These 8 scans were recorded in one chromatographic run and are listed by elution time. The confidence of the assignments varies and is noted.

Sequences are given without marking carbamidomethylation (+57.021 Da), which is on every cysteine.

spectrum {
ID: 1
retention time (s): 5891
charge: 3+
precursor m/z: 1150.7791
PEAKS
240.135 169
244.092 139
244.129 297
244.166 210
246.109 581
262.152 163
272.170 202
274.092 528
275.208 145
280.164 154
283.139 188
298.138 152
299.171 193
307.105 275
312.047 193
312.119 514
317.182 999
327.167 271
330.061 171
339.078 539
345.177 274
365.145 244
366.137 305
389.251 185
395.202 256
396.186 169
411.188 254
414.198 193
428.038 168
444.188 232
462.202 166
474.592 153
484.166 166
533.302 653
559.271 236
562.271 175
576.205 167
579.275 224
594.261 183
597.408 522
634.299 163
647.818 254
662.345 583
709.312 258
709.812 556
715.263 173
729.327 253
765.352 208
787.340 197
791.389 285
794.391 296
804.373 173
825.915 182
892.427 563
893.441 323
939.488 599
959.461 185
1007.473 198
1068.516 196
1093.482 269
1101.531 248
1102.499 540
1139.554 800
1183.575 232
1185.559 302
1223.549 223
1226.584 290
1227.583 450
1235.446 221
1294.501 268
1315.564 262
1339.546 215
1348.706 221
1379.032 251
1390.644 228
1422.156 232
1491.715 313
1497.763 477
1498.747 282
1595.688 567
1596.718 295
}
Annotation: 275.21 (y2); 389.25 (y3); 533.30 (y5); 662.35 (y6); 791.39 (y7); 892.43 (y8); 1007.47 (y9); 246.11 (b3); 345.18 (b4); 579.28 (b6); 765.35 (b7); 1294.50 (y22-H3PO4²⁺); 327.17 (b4-H2O); 414.20 (b5-H2O); 317.18 (a4)
Peptide call: STGVSFWTQDS(+79.97)DENEQEQQS(+79.97)DTEEGSNKK 0.35 / STGVSFWT(+79.97)QDS(+79.97)DENEQEQQSDTEEGSNKK 0.35 / STGVSFWT(+79.97)QDSDENEQEQQS(+79.97)DTEEGSNKK 0.15
These differ only in where the modification sits.
From protein: Protein phosphatase 1 regulatory subunit (PPP1R12A, I0FRY0) | Position in protein: 851-879

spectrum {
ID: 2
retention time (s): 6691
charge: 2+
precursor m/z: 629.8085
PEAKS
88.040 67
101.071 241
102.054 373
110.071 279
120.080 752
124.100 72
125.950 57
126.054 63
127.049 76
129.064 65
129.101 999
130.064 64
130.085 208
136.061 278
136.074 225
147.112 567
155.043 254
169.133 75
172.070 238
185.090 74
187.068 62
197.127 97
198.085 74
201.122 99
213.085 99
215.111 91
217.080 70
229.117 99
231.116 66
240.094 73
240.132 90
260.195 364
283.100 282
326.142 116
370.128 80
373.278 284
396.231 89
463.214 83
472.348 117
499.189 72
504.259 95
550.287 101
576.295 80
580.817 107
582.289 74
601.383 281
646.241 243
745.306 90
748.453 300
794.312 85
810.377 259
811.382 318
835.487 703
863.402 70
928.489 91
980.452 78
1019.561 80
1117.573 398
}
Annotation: 147.11 (y1); 260.20 (y2); 373.28 (y3); 472.35 (y4); 601.38 (y5); 748.45 (y6); 835.49 (y7); 129.10 (y1-H2O); 130.09 (y1-NH3); 198.09 (b3-H3PO4); 326.14 (b4-H3PO4); 580.82 (parent-H3PO4²⁺); 463.21 (internal-SFEV); 101.07 (imm. Q); 102.05 (imm. E); 120.08 (imm. F)
Peptide call: AS(+79.97)GQSFEVILK 0.99
Formula: C53H88N13O20P | Order not shown by the fragments: A1-Q4

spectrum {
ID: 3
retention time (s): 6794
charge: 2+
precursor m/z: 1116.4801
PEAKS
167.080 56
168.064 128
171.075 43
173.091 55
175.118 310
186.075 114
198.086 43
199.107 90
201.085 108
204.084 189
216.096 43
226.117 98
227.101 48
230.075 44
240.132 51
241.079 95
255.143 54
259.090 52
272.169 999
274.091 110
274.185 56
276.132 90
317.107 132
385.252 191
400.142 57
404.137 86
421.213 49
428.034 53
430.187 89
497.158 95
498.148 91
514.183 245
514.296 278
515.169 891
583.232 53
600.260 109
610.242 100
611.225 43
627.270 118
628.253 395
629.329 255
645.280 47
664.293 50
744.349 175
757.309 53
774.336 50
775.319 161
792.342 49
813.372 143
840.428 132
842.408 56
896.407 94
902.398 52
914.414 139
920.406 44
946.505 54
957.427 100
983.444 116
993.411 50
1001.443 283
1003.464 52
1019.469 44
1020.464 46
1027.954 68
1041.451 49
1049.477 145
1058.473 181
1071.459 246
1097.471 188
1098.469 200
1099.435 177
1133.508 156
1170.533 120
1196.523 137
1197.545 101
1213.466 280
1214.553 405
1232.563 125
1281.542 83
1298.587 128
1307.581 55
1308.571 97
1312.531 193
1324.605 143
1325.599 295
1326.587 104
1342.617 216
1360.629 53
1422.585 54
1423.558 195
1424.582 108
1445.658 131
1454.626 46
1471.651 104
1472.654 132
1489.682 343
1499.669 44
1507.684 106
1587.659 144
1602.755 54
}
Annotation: 175.12 (y1); 272.17 (y2); 385.25 (y3); 514.30 (y4); 629.33 (y5); 744.35 (y6); 1099.44 (y9); 1213.47 (y10); 1312.53 (y11); 1587.66 (y13); 216.10 (b2); 645.28 (b6); 792.34 (b7); 920.41 (b8); 1019.47 (b9); 1133.51 (b10); 255.14 (y2-NH3); 813.37 (y7-H3PO4); 914.41 (y8-H3PO4); 1001.44 (y9-H3PO4); 1214.55 (y11-H3PO4); 1342.62 (y12-H3PO4); 1422.59 (y12-H2O); 1423.56 (y12-NH3); 1489.68 (y13-H3PO4); 1602.76 (y14-H3PO4); 1003.46 (y18-H3PO4²⁺); 198.09 (b2-H2O); 400.14 (b4-NH3); 514.18 (b5-H2O); 515.17 (b5-NH3); 627.27 (b6-H2O); 628.25 (b6-NH3); 774.34 (b7-H2O); 775.32 (b7-NH3); 902.40 (b8-H2O); 230.08 (internal-ND); 276.13 (internal-FQ); 317.11 (internal-SND); 404.14 (internal-SSND); 430.19 (internal-SNDL); 1020.46 (b9 isotope)
Peptide call: QSSNDLFQVNSTS(+79.97)DDEIPR 0.95
Formula: C88H139N26O40P | Order not shown by the fragments: Q1-S2, S3-L6, S11-S13

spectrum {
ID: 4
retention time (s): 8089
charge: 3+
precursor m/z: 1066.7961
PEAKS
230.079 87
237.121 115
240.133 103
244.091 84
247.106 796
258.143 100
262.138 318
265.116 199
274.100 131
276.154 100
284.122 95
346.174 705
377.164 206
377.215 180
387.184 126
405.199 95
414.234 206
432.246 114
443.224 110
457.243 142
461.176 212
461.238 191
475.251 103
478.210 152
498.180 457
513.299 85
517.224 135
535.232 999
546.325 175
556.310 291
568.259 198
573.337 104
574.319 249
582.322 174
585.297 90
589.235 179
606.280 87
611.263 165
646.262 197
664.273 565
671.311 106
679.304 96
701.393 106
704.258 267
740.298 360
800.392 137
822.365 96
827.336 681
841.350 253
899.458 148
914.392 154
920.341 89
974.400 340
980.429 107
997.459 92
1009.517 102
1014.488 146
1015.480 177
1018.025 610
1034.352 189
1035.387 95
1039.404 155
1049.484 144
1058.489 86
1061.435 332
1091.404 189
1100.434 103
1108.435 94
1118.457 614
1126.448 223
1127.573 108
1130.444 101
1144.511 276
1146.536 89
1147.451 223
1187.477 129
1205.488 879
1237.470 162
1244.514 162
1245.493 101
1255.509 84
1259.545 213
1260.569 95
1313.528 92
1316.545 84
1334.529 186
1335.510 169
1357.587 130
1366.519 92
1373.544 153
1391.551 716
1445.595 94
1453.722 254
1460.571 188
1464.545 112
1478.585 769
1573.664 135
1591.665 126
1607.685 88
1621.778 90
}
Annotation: 262.14 (y2); 377.16 (y3); 478.21 (y4); 535.23 (y5); 664.27 (y6); 827.34 (y7); 974.40 (y8); 1061.44 (y9); 1118.46 (y10); 1205.49 (y11); 1334.53 (y12); 1391.55 (y13); 1478.59 (y14); 1591.67 (y15); 265.12 (b2); 461.24 (b4); 574.32 (b5); 1607.69 (b14); 517.22 (y5-H2O); 646.26 (y6-H2O); 1187.48 (y11-H2O); 1373.54 (y13-H2O); 1460.57 (y14-H2O); 1573.66 (y15-H2O); 247.11 (b2-H2O); 346.17 (b3-H2O); 443.22 (b4-H2O); 556.31 (b5-H2O); 237.12 (a2); 546.33 (a5); 240.13 (internal-LSG-H2O); 244.09 (internal-QD); 258.14 (internal-LSG); 274.10 (internal-SGE); 387.18 (internal-LSGE); 461.18 (internal-PS(+79.97)PV); 589.24 (internal-PS(+79.97)PVQ); 671.31 (internal-PLPS(+79.97)PV); 704.26 (internal-PS(+79.97)PVQD)
Peptide call: YTVPLPS(+79.97)PVQDSENLSGESGSFYEGTDDK 0.80 / YTVPLPSPVQDS(+79.97)ENLSGESGSFYEGTDDK 0.15
These differ only in where the modification sits.

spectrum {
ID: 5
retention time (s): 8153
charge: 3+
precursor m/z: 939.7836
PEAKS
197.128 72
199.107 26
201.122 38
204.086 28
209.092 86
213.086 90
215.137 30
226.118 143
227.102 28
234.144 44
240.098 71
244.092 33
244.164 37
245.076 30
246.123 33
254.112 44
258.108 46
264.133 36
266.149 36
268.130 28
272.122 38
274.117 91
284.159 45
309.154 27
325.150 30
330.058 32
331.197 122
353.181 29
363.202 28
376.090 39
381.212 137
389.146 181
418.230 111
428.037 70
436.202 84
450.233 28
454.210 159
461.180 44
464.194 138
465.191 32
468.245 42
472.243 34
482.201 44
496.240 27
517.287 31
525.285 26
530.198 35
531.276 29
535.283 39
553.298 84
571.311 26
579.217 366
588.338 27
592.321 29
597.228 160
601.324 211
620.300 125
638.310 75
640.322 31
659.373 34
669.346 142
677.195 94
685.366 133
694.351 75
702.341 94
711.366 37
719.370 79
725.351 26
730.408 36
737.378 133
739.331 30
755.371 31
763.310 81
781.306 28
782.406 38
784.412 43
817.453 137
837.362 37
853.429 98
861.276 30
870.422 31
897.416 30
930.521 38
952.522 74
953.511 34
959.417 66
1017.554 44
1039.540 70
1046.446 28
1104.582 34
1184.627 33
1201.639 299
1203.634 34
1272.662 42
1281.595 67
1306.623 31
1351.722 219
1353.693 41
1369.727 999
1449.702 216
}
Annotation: 234.14 (y2); 331.20 (y3); 418.23 (y4); 588.34 (y6); 659.37 (y7); 730.41 (y8); 930.52 (y10); 1017.55 (y11); 1104.58 (y12); 1201.64 (y13); 601.32 (y13²⁺); 1272.66 (y14); 1369.73 (y15); 685.37 (y15²⁺); 226.12 (b2); 571.31 (y6-NH3); 592.32 (y13-H2O²⁺); 1351.72 (y15-H2O); 209.09 (b2-NH3); 482.20 (b4-NH3); 597.23 (b5-NH3); 861.28 (b7-NH3); 254.11 (internal-PSS-H2O); 266.15 (internal-PAP); 272.12 (internal-PSS); 284.16 (internal-PVS); 353.18 (internal-PAPS); 389.15 (internal-SWD); 461.18 (internal-PS(+79.97)PV); 553.30 (internal-PAPSSL)
Peptide call: QPSWDPS(+79.97)PVSSTVPAPSSLSAAAVSPSK 0.75 / QPSWDPSPVS(+79.97)STVPAPSSLSAAAVSPSK 0.05 / QPSWDPSPVSS(+79.97)TVPAPSSLSAAAVSPSK 0.05 / QPS(+79.97)WDPSPVSSTVPAPSSLSAAAVSPSK 0.05
These differ only in where the modification sits.
From protein: Reticulon (RTN4, F6UZQ6) | Position in protein: 105-132

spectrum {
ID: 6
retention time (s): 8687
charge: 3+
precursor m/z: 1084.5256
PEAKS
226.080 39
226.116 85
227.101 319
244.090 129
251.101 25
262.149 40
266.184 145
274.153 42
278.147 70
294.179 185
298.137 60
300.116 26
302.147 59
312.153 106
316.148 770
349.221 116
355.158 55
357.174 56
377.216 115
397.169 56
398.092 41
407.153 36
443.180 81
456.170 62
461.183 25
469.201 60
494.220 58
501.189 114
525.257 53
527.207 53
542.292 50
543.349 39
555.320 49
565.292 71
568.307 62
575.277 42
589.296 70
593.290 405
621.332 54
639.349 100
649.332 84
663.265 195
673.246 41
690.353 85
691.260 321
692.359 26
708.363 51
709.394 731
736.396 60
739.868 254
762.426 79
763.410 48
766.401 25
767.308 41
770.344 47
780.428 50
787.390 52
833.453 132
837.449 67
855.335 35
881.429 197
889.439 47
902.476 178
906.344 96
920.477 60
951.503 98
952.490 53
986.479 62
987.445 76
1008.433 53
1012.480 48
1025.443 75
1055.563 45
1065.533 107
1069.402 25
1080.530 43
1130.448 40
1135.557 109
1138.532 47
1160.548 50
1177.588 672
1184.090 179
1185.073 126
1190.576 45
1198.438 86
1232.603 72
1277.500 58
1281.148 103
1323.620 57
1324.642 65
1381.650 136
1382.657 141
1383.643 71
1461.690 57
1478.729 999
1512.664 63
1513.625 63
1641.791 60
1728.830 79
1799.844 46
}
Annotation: 262.15 (y2); 555.32 (y5); 709.39 (y7); 780.43 (y8); 837.45 (y9); 951.50 (y10); 1080.53 (y11); 1177.59 (y12); 589.30 (y12²⁺); 1324.64 (y13); 1381.65 (y14); 1478.73 (y15); 739.87 (y15²⁺); 1641.79 (y16); 1728.83 (y17); 1799.84 (y18); 1135.56 (y22²⁺); 1184.09 (y23²⁺); 1232.60 (y24²⁺); 1281.15 (y25²⁺); 398.09 (b3); 691.26 (b6); 692.36 (y7-NH3); 762.43 (y8-H2O); 763.41 (y8-NH3); 1160.55 (y12-NH3); 1461.69 (y15-NH3); 300.12 (b3-H3PO4); 397.17 (b4-H3PO4); 494.22 (b5-H3PO4); 593.29 (b6-H3PO4); 673.25 (b6-H2O); 690.35 (b7-H3PO4); 787.39 (b8-H3PO4); 226.08 (internal-EN-H2O); 226.12 (internal-GAP); 227.10 (internal-PE); 244.09 (internal-EN); 251.10 (internal-SY); 294.18 (internal-PPV); 302.15 (internal-PGF); 469.20 (internal-PENGA); 542.29 (internal-PPYLA); 568.31 (internal-PPPYL); 639.35 (internal-PPPYLA); 649.33 (internal-PPPPPY); 1382.66 (y14 isotope)
Peptide call: SET(+79.97)PPVPPPPPYLASYPGFPENGAPGPPVSR 0.60 / S(+79.97)ETPPVPPPPPYLASYPGFPENGAPGPPVSR 0.40
These differ only in where the modification sits.
From protein: Protein PRRC2A (PRRC2A, Q5TM26) | Position in protein: 823-853

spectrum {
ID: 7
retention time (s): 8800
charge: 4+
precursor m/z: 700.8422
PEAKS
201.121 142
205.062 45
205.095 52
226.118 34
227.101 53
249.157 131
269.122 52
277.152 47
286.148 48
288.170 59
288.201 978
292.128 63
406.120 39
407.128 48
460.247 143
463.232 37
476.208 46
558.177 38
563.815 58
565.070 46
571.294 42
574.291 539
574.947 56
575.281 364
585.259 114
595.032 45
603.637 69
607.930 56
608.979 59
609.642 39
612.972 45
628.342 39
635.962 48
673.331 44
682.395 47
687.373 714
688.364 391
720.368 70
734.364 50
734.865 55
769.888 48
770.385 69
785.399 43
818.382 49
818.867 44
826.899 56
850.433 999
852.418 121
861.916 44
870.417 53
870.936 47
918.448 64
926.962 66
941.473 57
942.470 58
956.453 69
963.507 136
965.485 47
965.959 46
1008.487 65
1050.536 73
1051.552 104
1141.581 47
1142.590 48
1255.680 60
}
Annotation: 288.20 (y2); 460.25 (y4); 574.29 (y5); 687.37 (y6); 850.43 (y7); 286.15 (b2); 818.87 (b14²⁺); 269.12 (b2-NH3); 463.23 (b8-H3PO4²⁺); 585.26 (b10-H3PO4²⁺); 734.36 (b13-H3PO4²⁺); 769.89 (b14-H3PO4²⁺); 826.90 (b15-H3PO4²⁺); 870.42 (b16-H3PO4²⁺); 926.96 (b17-H3PO4²⁺); 1008.49 (b18-H3PO4²⁺); 201.12 (internal-SL); 249.16 (internal-LY-CO); 277.15 (internal-LY); 571.29 (internal-PGRYP); 734.87 (b13-H3PO4²⁺ isotope); 770.39 (b14-H3PO4²⁺ isotope)
Peptide call: ERPGRYPS(+79.97)EDKGLANSLYLNGDLR 0.99
Formula: C117H187N36O42P | Order not shown by the fragments: E1-R2, P3-A14, N15-L17, G21-D22, L23-R24

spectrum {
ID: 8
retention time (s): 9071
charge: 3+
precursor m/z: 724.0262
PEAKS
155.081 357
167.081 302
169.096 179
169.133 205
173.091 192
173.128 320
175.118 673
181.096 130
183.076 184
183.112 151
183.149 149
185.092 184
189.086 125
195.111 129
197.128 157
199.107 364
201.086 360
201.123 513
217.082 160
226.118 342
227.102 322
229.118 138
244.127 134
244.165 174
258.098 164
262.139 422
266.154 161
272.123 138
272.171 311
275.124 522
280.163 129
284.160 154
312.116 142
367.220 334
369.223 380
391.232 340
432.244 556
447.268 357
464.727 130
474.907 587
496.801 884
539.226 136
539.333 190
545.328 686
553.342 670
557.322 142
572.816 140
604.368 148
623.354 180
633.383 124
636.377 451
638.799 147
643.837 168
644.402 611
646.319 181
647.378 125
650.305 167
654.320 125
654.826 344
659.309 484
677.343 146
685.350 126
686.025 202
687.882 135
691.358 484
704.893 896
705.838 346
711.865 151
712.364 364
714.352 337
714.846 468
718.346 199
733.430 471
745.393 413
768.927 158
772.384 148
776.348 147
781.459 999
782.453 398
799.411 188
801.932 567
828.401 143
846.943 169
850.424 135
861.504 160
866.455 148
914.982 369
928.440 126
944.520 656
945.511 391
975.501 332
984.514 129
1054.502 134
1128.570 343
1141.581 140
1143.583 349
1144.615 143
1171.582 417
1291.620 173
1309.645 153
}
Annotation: 262.14 (y2); 432.24 (y4); 545.33 (y5); 644.40 (y6); 781.46 (y7); 391.23 (y7²⁺); 944.52 (y8); 572.82 (y10²⁺); 244.13 (y2-H2O); 799.41 (b8-H3PO4); 928.44 (b9-H3PO4); 464.73 (b9-H3PO4²⁺); 1128.57 (b11-H3PO4); 1291.62 (b12-H3PO4); 646.32 (b12-H3PO4²⁺); 714.85 (b13-H3PO4²⁺); 691.36 (parent-H3PO4³⁺); 718.35 (parent-NH3³⁺)
Peptide call: QRSLS(+79.97)TSGESLYHVLGLDK 0.35 / QRS(+79.97)LSTSGESLYHVLGLDK 0.25 / QRSLST(+79.97)SGESLYHVLGLDK 0.15 / QRSLSTS(+79.97)GESLYHVLGLDK 0.10
These differ only in where the modification sits.

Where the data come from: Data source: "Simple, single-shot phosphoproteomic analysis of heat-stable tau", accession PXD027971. The study's record names Macaca mulatta and Rattus norvegicus. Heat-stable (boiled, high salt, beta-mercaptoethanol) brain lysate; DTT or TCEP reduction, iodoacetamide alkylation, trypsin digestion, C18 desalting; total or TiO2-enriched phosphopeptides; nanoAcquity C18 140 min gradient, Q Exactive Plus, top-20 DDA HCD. The sample: material: dorsolateral prefrontal cortex; time: 25.3 years of age; age group: aged; extract: heat-stable fraction, TiO2 phosphopeptide enrichment. The proteins were cleaved with trypsin.